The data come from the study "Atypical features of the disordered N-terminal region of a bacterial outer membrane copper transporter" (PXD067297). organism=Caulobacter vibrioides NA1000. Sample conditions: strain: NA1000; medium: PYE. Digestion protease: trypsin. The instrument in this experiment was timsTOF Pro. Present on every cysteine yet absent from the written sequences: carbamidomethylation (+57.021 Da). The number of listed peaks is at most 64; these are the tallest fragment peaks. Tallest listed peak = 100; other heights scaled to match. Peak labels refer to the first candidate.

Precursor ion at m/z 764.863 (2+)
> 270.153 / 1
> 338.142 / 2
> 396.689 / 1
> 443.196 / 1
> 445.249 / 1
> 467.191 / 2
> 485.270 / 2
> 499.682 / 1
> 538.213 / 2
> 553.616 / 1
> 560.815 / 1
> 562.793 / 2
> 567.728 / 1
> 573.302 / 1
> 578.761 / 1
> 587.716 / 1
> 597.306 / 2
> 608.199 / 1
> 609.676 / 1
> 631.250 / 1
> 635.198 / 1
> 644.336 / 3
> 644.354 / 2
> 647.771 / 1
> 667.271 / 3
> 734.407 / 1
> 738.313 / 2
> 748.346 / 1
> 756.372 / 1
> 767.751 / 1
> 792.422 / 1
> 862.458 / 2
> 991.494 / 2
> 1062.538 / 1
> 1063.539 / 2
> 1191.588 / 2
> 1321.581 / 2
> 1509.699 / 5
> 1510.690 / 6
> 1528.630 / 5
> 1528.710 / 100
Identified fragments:
| m/z | ion |
|---|---|
| 338.142 | b3 |
| 443.196 | b8++ |
| 445.249 | y4 |
| 467.191 | b4 |
| 573.302 | y5 |
| 644.354 | y6 |
| 667.271 | b6 |
| 738.313 | b7 |
| 862.458 | y8 |
| 991.494 | y9 |
| 1062.538 | y10 |
| 1191.588 | y11 |
Top hit: HAEEAEAFAQAQAR (prob. 0.90)
Modified residues: none; Chemical formula: C64H97N21O23; Theoretical neutral mass: 1527.7066 Da; Bond coverage: 8 of 13; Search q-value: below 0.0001